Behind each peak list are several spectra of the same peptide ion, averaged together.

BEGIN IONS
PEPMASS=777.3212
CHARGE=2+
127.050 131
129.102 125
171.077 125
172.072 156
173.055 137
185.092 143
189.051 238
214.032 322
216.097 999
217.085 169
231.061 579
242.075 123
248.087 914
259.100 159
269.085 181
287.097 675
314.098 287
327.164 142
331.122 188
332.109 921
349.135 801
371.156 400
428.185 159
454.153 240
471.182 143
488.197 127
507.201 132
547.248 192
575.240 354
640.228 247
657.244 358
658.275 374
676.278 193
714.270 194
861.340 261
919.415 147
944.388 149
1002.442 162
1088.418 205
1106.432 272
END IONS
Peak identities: y2 (248.087); y3 (349.135); b2 (173.055); b3 (287.097); b5 (471.182); b7 (657.244); b8 (714.270); b9 (861.340); b12 (1106.432); y2-NH3 (231.061); y3-H2O (331.122); y3-NH3 (332.109); y5-NH3 (488.197); y7-NH3 (676.278); b3-H2O (269.085); b5-NH3 (454.153); b12-H2O (1088.418); a3 (259.100); int(GN) (172.072); int(PS) (185.092); int(TN[+0.9840]) (217.085); int(PSGE) (371.156); int(PSGEGF) (575.240)
Candidate peptides:
  N[+0.9840]GNPSGEGFTSGVTN[+0.9840]N (55%)
  NGN[+0.9840]PSGEGFTSGVTN[+0.9840]N (20%)
  N[+0.9840]GNPSGEGFTSGVTNN[+0.9840] (15%)
  NGN[+0.9840]PSGEGFTSGVTNN[+0.9840] (5%)
Protein match: Outer membrane porin C (ompC, P06996)
Organism: Escherichia coli

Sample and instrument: This one is from Escherichia coli. Fragmented using HCD.